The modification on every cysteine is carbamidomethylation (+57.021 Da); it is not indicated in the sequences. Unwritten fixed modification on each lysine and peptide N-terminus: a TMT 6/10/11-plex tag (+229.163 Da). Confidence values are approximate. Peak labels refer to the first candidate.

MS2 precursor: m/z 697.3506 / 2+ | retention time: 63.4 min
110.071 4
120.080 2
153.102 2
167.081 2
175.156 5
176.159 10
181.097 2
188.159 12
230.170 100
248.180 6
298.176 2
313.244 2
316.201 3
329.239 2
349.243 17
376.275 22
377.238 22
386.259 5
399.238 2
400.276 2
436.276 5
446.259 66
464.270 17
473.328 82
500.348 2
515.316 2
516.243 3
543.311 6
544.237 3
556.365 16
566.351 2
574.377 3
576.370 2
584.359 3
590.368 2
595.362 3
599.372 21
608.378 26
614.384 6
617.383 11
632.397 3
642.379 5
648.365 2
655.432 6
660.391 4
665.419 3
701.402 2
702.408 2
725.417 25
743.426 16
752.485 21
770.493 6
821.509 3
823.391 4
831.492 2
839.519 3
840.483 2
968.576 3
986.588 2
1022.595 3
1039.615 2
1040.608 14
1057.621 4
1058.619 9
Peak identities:
  376.275 y1
  473.328 y2
  377.238 b1
  544.237 b2
  556.365 y3-H3PO4
  655.432 y4-H3PO4
  752.485 y5-H3PO4
  446.259 b2-H3PO4
  543.311 b3-H3PO4
  642.379 b4-H3PO4
  823.391 b5-H3PO4
  349.243 a1
  516.243 a2
  648.365 precursor-H3PO4²⁺
  120.080 F immonium
  230.170 intact tag
Candidate peptides:
- FS[+79.9663]PVT[+79.9663]PK, probability 99%
Molecular formula: C53[13C]8H100N10[15N]2O20P2
Source protein: Zyxin (ZYX, Q15942)
Residues: 266-272
Residues whose order the peaks leave open: P3-T5

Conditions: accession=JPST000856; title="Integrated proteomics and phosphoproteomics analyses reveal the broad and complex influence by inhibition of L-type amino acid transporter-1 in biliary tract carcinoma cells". The sample was taken from Homo sapiens. Recorded for this sample: strain: KKU-100; material: biliary tract cancer cells; extract: IMAC phosphopeptide enrichment. The protease used was trypsin. Instrument | Q Exactive.